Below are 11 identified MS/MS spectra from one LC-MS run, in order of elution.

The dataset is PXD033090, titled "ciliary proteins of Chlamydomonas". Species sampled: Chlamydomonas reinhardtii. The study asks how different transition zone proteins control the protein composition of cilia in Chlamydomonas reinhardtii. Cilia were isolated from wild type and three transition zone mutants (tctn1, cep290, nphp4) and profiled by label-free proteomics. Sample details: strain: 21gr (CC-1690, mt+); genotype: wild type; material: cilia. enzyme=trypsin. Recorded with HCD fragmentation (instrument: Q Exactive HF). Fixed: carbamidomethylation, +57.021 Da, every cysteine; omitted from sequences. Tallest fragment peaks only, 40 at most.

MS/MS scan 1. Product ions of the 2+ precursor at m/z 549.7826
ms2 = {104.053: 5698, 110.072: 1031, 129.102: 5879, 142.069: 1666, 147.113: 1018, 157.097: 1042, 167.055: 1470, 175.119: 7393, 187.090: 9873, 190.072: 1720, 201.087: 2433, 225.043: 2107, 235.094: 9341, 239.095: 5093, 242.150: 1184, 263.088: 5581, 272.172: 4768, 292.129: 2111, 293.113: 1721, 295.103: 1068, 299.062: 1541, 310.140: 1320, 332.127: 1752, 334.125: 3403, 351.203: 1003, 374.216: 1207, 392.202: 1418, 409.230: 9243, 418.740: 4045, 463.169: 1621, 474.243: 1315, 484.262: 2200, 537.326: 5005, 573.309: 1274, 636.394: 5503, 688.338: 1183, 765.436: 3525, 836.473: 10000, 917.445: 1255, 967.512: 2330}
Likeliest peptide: MMAEVKPHR, probability 0.99
Peak identities:
104.05: immonium M
110.07: immonium H
175.12: y1
201.09: internal-AE
235.09: a2
263.09: b2
332.13: internal-MAE
334.13: b3
374.22: y6-H2O++
392.20: y3-NH3
409.23: y3
418.74: y7++
463.17: b4
484.26: y8++
537.33: y4
636.39: y5
765.44: y6
836.47: y7
967.51: y8

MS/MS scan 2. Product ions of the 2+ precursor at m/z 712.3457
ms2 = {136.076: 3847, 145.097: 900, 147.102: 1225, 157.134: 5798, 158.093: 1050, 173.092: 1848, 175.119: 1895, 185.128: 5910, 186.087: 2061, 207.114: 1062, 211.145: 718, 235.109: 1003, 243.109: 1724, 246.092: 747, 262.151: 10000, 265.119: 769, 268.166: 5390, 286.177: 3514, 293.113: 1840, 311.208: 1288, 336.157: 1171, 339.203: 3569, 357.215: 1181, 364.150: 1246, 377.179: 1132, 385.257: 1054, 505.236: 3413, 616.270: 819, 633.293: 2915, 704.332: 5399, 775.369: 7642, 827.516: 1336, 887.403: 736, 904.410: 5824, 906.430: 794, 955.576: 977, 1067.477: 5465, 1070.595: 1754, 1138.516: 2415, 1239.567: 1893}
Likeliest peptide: ALTAYEAAQGADSR, probability 0.99
Peak identities:
136.08: immonium Y
145.10: internal-TA-CO
157.13: a2
158.09: y1-NH3
173.09: internal-TA
175.12: y1
185.13: b2
186.09: internal-QG
207.11: internal-AY-CO
235.11: internal-AY
262.15: y2
265.12: internal-YE-CO
268.17: b3-H2O
286.18: b3
293.11: internal-YE
336.16: internal-TAY
339.20: b4-H2O
357.22: b4
364.15: internal-AYE
377.18: y3
505.24: y5
616.27: y6-NH3
633.29: y6
704.33: y7
775.37: y8
904.41: y9
1067.48: y10
1138.52: y11
1239.57: y12

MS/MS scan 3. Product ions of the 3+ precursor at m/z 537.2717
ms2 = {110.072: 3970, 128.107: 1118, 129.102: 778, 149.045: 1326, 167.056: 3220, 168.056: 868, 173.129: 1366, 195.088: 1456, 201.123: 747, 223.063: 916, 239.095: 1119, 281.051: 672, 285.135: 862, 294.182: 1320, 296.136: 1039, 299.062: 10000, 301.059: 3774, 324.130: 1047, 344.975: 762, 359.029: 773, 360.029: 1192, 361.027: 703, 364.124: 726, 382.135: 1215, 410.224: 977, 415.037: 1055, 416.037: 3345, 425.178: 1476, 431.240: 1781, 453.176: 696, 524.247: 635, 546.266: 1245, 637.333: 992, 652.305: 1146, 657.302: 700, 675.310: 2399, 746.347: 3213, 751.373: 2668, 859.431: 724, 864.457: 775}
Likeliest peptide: VTGHELNLAEDHFK, probability 0.99
Peak identities:
110.07: immonium H
129.10: y1-H2O
173.13: a2
201.12: b2
294.18: y2
296.14: internal-TGH
324.13: internal-GHE
364.12: internal-EDH-H2O
382.14: internal-EDH
425.18: internal-TGHE
431.24: y3
453.18: internal-AEDH
524.25: b5
546.27: y4
637.33: b6
657.30: y5-H2O
675.31: y5
746.35: y6
751.37: b7
859.43: y7
864.46: b8

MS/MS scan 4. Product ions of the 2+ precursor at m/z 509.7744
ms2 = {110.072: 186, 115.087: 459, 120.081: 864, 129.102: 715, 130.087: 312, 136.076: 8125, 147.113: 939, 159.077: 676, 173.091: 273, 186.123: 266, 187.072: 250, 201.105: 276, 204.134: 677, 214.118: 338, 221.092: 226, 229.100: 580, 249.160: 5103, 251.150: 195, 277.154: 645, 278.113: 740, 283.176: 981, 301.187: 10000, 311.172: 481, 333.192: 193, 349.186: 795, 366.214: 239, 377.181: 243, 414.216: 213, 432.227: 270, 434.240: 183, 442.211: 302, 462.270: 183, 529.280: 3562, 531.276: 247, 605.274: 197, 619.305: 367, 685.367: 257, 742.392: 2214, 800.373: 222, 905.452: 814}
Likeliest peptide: IYGGVPMPGK, probability 0.99
Peak identities:
129.10: y1-H2O
130.09: y1-NH3
136.08: immonium Y
147.11: y1
186.12: y2-H2O
201.11: internal-PM-CO
204.13: y2
214.12: internal-GGV
221.09: internal-YG
229.10: internal-PM
249.16: a2
277.15: b2
278.11: internal-YGG
283.18: y3-H2O
301.19: y3
311.17: internal-GGVP
377.18: internal-YGGV
414.22: y4-H2O
432.23: y4
529.28: y5
685.37: y7
742.39: y8
905.45: y9

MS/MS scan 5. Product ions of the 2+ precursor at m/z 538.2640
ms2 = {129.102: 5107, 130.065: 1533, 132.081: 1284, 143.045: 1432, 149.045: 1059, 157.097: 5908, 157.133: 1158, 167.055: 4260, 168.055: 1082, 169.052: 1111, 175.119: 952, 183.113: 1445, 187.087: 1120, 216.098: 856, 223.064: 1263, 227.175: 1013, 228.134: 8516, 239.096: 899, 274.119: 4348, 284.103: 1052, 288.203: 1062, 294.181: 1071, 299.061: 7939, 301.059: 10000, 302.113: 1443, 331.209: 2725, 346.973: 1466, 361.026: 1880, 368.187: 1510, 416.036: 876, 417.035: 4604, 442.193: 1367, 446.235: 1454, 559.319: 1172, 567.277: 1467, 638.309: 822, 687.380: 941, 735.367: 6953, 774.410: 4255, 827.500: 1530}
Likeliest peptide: DWSQIDVGR, probability 0.99
Peak identities:
175.12: y1
274.12: a2
284.10: b2-H2O
302.11: b2
331.21: y3
446.24: y4
559.32: y5
687.38: y6
774.41: y7

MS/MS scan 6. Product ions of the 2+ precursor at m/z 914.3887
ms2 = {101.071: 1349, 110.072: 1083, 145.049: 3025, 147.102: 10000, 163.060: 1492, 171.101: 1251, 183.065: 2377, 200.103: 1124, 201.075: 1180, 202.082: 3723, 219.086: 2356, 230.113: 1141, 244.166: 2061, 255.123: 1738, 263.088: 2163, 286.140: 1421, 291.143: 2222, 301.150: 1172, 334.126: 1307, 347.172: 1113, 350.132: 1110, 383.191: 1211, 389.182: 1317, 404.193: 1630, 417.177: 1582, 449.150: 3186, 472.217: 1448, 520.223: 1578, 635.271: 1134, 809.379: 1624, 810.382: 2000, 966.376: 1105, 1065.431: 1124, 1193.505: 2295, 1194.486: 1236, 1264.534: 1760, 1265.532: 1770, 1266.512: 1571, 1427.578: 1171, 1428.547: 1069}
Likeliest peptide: NSAQYAGAVECWSCPK, probability 0.90
Peak identities:
101.07: immonium Q
202.08: b2
244.17: y2
404.19: y3
635.27: b6
966.38: y7
1065.43: y8
1193.51: y10
1264.53: y11
1265.53: y11 iso1
1427.58: y12

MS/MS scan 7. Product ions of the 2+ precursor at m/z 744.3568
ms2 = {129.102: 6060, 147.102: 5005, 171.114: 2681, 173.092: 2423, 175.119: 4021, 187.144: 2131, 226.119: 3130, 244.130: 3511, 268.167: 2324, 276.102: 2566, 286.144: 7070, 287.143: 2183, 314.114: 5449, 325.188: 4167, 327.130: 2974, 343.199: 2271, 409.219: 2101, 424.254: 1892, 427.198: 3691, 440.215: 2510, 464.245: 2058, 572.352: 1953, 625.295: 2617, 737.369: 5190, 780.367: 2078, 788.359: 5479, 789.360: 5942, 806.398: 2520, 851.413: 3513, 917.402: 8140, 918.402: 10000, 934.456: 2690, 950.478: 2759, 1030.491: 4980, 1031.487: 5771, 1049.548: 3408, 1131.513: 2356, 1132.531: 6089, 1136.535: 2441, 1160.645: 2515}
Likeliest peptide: LGDATIEYSESFR, probability 0.99
Peak identities:
171.11: b2
175.12: y1
286.14: b3
409.22: y3
440.22: b5-H2O
625.30: y5
788.36: y6
917.40: y7
1030.49: y8
1031.49: y8 iso1
1131.51: y9

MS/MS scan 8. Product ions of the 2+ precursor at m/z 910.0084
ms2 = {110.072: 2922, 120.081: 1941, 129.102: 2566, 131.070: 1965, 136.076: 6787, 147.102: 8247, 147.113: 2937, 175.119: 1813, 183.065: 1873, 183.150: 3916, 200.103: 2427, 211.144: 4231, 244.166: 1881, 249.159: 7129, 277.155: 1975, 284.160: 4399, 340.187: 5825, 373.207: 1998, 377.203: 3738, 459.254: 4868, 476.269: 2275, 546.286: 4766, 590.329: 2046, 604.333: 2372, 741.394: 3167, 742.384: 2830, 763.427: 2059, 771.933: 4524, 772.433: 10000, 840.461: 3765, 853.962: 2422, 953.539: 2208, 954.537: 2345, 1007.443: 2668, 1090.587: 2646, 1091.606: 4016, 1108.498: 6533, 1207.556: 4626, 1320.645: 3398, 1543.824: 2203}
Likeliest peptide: IYPLELHIVHQVTEK, probability 0.99
Peak identities:
110.07: immonium H
129.10: y1-H2O
136.08: immonium Y
147.11: y1
183.15: internal-PL-CO
211.14: internal-PL
249.16: a2
277.16: b2
340.19: internal-PLE
377.20: y3
459.25: y4-NH3
476.27: y4
590.33: internal-PLELH
604.33: y5
741.39: y6
763.43: b13-H2O++
771.93: y13++
772.43: b13++
840.46: y7
953.54: y8
954.54: y8 iso1
1090.59: y9
Probably co-isolated: TSLAQLVTTCAESPNTK, charge 2, m/z 910.96; its peaks: b4 373.21, y5 546.29, y9 1007.44, y10 1108.50, y11 1207.56, y12 1320.65

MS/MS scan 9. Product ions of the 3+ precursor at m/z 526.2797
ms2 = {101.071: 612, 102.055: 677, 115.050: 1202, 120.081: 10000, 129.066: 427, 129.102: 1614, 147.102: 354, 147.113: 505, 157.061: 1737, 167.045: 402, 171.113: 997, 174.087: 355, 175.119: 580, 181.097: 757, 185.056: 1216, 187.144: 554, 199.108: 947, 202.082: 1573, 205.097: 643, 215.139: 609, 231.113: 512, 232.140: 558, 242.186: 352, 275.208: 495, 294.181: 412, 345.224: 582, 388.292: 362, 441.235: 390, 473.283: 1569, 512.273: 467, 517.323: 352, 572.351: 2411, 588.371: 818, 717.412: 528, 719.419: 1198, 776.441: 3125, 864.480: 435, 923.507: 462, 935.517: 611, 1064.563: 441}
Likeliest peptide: SNPTLEAFEAELKK, probability 0.99
Peak identities:
102.06: immonium E
120.08: immonium F
129.10: y1-H2O
147.11: y1
171.11: internal-PT-CO
174.09: a2
181.10: internal-PT-H2O
185.06: b2-NH3
187.14: internal-TL-CO
199.11: internal-PT
202.08: b2
215.14: internal-TL
242.19: internal-LK
275.21: y2
388.29: y3
441.24: internal-PTLE
512.27: internal-PTLEA
588.37: y5
717.41: y6
864.48: y7
935.52: y8
1064.56: y9

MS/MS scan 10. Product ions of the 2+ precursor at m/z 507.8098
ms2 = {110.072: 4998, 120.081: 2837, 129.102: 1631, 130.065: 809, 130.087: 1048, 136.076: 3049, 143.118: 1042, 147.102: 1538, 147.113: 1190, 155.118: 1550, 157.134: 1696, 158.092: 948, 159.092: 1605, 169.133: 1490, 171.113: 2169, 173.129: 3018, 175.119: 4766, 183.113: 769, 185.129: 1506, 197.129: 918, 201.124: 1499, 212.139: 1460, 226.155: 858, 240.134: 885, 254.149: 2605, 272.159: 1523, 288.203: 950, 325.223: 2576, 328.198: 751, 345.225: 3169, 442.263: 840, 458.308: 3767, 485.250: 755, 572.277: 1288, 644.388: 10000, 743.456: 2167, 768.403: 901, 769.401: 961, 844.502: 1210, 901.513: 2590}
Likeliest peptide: LGTVWLGLR, probability 0.99
Peak identities:
143.12: a2
158.09: y1-NH3
159.09: immonium W
171.11: b2
173.13: internal-TV-CO
175.12: y1
183.11: internal-TV-H2O
201.12: internal-TV
254.15: b3-H2O
272.16: b3
288.20: y2
328.20: y3-NH3
345.23: y3
442.26: y8-H2O++
458.31: y4
644.39: y5
743.46: y6
844.50: y7

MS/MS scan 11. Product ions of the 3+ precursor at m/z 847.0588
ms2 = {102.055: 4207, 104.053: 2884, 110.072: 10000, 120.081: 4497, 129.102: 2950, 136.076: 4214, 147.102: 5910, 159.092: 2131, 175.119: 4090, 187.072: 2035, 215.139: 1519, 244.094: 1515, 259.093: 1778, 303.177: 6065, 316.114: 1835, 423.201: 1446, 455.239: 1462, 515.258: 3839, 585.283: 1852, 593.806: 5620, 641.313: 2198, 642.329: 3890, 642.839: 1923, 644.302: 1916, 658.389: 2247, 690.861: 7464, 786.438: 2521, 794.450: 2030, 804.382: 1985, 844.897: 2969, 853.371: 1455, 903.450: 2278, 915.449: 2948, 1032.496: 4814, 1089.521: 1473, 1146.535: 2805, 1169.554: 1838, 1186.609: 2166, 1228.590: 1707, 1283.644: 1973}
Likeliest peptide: AKDWQFFVCEPSEGTLEPDQR, probability 0.90
Peak identities:
102.06: immonium E
120.08: immonium F
159.09: immonium W
175.12: y1
303.18: y2
423.20: internal-QFF
515.26: y4
644.30: y5
915.45: y8
1228.59: y11